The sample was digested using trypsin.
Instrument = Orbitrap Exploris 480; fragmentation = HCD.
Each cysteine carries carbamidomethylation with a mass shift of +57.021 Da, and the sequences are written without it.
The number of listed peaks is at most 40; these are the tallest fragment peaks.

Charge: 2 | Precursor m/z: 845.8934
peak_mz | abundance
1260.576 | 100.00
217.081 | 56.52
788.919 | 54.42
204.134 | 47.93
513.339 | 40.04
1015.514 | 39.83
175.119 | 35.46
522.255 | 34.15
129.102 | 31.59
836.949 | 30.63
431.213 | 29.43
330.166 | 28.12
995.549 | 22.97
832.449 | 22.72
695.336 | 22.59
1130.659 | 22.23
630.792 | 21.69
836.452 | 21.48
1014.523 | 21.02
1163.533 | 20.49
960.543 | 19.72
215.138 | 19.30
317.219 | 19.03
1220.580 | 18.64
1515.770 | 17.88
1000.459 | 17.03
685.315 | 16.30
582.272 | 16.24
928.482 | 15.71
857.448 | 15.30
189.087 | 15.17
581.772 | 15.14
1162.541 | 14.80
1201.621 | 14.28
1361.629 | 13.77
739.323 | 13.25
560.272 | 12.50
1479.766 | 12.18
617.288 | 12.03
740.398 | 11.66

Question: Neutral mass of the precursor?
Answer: It is 1689.772 Da, since (m/z − 1.00728) × 2 gives that value.

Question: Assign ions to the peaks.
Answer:
m/z 522.255: y(4)+
m/z 685.315: y(5)+
m/z 1000.459: y(8)+
m/z 1163.533: y(9)+
m/z 1260.576: y(10)+
m/z 630.792: y(10)++
m/z 1361.629: y(11)+
m/z 217.081: b(2)+
m/z 330.166: b(3)+
m/z 431.213: b(4)+
m/z 189.087: a(2)+

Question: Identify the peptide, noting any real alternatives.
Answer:
* SELTPYSVEYPYKD (confidence 99%)
Looks chimeric with: VGDNYDKIEQVASVSANNDPVIGK/3 at m/z 844.75, with y(2)+ 204.134, y(3)+ 317.219, y(5)+ 513.339, y(10)+ 1014.523, b(10)+ 1162.541